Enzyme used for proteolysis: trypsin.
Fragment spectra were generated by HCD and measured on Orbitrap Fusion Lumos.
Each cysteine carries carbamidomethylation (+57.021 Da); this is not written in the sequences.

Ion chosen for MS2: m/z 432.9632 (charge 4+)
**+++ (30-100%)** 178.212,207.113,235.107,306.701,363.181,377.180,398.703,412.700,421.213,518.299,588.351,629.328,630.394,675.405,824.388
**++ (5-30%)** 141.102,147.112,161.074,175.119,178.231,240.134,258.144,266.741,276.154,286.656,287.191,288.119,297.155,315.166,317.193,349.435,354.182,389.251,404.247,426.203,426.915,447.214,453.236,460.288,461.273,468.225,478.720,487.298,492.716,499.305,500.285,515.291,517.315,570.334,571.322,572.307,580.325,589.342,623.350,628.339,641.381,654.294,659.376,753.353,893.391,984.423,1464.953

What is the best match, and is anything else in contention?
DKSHEGVACVQK[+114.0429]EK, 99%

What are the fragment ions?
y10+++ 421.213; y4-NH3 629.328; b8++ 412.700; y3 518.299; b8 824.388; b7++ 377.180; y2-H2O 258.144; b7 753.353; b9++ 492.716; y1 147.112; y3-H2O 500.285; y2 276.154; y4-H2O 628.339; b9 984.423; b6 654.294; b4 468.225; y4-NH3++ 315.166; y6++ 453.236

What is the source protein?
E3 SUMO-protein ligase ZNF451 (ZNF451, Q9Y4E5), residues 453 to 466.

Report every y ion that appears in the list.
y1, y2, y3, y6 and y10.